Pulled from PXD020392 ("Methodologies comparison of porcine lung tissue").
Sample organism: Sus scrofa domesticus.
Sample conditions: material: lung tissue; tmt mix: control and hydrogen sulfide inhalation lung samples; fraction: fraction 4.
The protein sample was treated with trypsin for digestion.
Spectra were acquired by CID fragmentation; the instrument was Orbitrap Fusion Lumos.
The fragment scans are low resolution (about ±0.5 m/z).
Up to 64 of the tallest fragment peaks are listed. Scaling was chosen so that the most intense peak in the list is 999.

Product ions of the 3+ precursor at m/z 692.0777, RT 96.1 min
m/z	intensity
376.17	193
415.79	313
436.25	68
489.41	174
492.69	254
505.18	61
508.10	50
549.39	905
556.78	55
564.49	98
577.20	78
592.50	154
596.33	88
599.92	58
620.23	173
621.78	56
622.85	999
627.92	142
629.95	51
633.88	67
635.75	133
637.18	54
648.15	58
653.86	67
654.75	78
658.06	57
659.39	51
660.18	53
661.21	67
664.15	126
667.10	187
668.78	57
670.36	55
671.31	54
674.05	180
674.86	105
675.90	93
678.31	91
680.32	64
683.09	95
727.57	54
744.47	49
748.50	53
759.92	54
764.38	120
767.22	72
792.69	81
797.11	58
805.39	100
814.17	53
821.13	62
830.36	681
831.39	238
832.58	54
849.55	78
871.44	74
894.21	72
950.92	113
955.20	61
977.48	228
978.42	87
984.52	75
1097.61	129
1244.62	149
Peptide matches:
#1 [TMT6plex]-DLSLGGVLLFPIDEK[TMT6plex]	99%
Molecular formula: C91[13C]8H162N18[15N]2O27; Calculated monoisotopic mass: 2073.2127 Da; Share of listed intensity explained: 57%; Bond coverage: 8 of 14; Neutral mass: 2073.211 Da
Interpreted peaks:
622.85  b10^2
549.39  b9^2
830.36  y5
415.79  y5^2
492.69  b8^2
831.39  y5 13C
977.48  y6
376.17  y1
489.41  y6^2
620.23  y3
1244.62  b10
1097.61  b9
978.42  y6 13C
984.52  b8
871.44  b7
436.25  b7^2
680.32  y10^2
505.18  y2